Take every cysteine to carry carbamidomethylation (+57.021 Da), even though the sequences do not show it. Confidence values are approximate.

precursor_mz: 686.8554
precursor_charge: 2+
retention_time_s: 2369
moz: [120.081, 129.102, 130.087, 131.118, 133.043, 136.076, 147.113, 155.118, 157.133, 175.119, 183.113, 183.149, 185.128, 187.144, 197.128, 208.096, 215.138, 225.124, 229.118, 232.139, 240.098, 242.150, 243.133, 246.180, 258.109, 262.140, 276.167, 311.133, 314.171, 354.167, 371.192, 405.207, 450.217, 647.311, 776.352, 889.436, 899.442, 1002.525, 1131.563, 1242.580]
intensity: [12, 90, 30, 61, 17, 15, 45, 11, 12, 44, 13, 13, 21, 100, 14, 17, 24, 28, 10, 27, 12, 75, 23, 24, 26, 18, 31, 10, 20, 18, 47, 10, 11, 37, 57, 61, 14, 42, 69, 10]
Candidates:
1. LQELLENQETR: 99%
Monoisotopic mass: 1371.6994 Da | Mass error: -2.3 ppm | Share of listed intensity explained: 50% | Protein match: Type VI secretion system contractile sheath small subunit (PMI0749, B4ET61) | Species: Proteus mirabilis | Measured neutral mass: 1371.696 Da | Order not shown by the fragments: L1-Q2, N7-Q8
Identified fragments: [(242.150, "b2"), (1131.563, "y9"), (889.436, "y7"), (776.352, "y6"), (371.192, "b3"), (175.119, "y1"), (1002.525, "y8"), (647.311, "y5"), (276.167, "y2"), (225.124, "b2-NH3"), (258.109, "QE internal"), (215.138, "EL-CO internal"), (243.133, "EL internal"), (354.167, "b3-NH3"), (240.098, "QE-H2O internal"), (405.207, "y3")]

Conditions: The study's record names Candida albicans and Proteus mirabilis HI4320. Recorded for this sample: strain: HI4320; medium: KBM cell culture medium; treatment: none (unconditioned medium); time: 5 h. The proteins were cleaved with trypsin. The data come from Q Exactive HF.